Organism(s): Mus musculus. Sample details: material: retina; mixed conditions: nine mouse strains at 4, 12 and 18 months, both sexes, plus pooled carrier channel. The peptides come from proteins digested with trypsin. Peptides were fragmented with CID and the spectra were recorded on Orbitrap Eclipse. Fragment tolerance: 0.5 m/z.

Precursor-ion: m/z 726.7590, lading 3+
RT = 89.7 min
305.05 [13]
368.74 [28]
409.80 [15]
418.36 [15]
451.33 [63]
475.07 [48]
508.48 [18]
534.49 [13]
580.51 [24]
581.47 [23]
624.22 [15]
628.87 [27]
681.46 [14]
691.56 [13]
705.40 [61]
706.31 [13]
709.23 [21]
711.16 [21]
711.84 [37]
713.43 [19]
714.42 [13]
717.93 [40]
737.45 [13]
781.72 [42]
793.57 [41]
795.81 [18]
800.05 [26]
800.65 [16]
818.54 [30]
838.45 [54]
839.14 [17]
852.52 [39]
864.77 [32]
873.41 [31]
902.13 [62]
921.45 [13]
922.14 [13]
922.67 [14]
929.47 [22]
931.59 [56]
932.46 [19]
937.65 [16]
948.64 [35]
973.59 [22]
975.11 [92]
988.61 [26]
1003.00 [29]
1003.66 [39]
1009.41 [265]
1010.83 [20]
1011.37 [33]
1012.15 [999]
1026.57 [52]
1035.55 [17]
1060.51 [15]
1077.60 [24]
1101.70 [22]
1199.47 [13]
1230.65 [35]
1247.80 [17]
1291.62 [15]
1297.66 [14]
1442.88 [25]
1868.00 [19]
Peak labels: 451.33 (y1 +K(+304.21)), 580.51 (y2 +E), 368.74 (y3^2+ +R), 948.64 (y5 +PD), 1077.60 (y6 +E), 1247.80 (y8 +GI), 852.52 (y12^2+), 902.13 (y13^2+ +V), 705.40 (b4), 818.54 (b5 +I), 931.59 (b6 +L), 988.61 (b7 +G), 1101.70 (b8 +I), 1442.88 (b11 +EPD), 800.05 (b12^2+ +R), 864.77 (b13^2+ +E), 706.31 (b4 13C), 932.46 (b6 13C)
Putative peptide: (+304.21)-AVTEILGIEPDREK(+304.21) [secure, 99%]
Elemental formula: C84[13C]14H166N20[15N]4O30 | Precursor error: -0.0 ppm | Intensity explained: 20% | Bonds covered: 11 of 13 | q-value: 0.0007 | Protein match: Translin (Tsn, Q62348) | Specificity: one end was not made by the enzyme | Order not shown by the fragments: T3-E4, P10-D11